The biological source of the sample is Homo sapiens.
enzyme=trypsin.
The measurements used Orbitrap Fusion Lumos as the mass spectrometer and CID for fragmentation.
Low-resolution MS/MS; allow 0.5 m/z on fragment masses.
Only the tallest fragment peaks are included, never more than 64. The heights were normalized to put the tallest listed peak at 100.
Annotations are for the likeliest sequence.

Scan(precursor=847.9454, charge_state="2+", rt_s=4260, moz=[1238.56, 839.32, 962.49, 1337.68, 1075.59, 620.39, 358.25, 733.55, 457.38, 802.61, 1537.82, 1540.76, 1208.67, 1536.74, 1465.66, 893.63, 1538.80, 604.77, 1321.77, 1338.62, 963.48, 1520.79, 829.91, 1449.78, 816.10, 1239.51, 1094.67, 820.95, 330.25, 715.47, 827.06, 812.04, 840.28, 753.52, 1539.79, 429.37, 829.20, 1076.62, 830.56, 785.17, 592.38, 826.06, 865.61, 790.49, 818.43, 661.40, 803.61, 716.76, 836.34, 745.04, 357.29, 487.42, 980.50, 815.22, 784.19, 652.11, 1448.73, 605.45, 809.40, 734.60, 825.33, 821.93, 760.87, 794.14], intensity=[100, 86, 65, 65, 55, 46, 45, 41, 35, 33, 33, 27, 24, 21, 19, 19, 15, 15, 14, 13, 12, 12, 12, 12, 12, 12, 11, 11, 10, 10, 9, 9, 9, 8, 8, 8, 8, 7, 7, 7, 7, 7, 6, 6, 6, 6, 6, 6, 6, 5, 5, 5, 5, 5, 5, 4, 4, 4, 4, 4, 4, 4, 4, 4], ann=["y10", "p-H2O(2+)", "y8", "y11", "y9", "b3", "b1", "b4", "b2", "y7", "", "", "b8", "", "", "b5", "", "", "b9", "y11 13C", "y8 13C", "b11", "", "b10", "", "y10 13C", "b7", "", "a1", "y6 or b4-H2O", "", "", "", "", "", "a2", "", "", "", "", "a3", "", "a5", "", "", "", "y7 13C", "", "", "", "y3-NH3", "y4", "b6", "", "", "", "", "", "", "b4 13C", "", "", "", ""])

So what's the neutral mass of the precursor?
1693.876 Da. Working: subtract the proton mass 1.00728 from the m/z, then multiply by 2.

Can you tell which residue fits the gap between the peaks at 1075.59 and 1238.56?
It works out to 162.97, which fits tyrosine (Y) (residue mass 163.06).

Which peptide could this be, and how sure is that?
(+229.16)-QVYIC(+57.02)SNNIQAR, probability 0.99

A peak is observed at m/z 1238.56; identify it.
m/z 1238.56 is y10: the last 10 residues (YICSNNIQAR), charge 1+.

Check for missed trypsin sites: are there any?
None were missed.